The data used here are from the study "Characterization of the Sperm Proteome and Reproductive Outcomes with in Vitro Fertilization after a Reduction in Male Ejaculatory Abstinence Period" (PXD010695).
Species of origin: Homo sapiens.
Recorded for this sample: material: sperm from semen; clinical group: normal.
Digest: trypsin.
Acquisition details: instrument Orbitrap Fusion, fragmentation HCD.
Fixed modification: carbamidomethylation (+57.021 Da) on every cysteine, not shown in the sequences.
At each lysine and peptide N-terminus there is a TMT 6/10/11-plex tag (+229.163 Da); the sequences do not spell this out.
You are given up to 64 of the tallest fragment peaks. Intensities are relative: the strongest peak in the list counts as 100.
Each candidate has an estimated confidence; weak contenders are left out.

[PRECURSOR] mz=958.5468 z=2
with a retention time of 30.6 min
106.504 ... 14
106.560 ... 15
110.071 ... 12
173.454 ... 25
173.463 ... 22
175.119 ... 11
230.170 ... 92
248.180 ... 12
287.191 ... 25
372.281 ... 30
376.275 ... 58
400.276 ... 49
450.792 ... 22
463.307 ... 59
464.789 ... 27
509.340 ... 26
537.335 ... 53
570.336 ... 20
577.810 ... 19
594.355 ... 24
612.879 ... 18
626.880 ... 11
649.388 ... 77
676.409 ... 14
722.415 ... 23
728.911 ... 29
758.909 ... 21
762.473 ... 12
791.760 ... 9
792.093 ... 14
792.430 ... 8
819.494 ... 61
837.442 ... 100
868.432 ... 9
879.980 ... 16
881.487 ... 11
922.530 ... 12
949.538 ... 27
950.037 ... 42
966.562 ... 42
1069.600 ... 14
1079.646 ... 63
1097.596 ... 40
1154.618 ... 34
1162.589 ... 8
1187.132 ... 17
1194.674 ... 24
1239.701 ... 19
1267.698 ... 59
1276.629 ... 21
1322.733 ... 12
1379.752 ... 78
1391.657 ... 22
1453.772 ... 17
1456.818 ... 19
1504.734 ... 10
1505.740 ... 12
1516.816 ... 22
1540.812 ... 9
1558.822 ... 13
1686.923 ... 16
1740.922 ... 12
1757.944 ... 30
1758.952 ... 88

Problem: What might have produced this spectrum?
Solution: GLHGQDLFGIWSK, probability 99%

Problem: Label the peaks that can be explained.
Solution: 110.07 is Imm-H, 230.17 is whole tag, 287.19 is b1, 372.28 is a2, 376.28 is y1, 400.28 is b2, 463.31 is y2, 509.34 is a3, 537.34 is b3, 577.81 is b9 2+, 594.36 is b4, 649.39 is y3, 722.42 is b5, 758.91 is y11 2+, 762.47 is y4, 819.49 is y5, 837.44 is b6, 949.54 is prec-H2O 2+, 950.04 is prec-NH3 2+, 966.56 is y6, 1069.60 is a8, 1079.65 is y7, 1097.60 is b8, 1154.62 is b9, 1194.67 is y8, 1239.70 is a10, 1267.70 is b10, 1322.73 is y9, 1379.75 is y10, 1453.77 is b11, 1516.82 is y11, 1540.81 is b12

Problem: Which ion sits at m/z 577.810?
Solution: At m/z 577.810: b9 2+, corresponding to the first 9 residues (GLHGQDLFG), charge 2+.

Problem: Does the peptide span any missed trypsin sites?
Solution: No.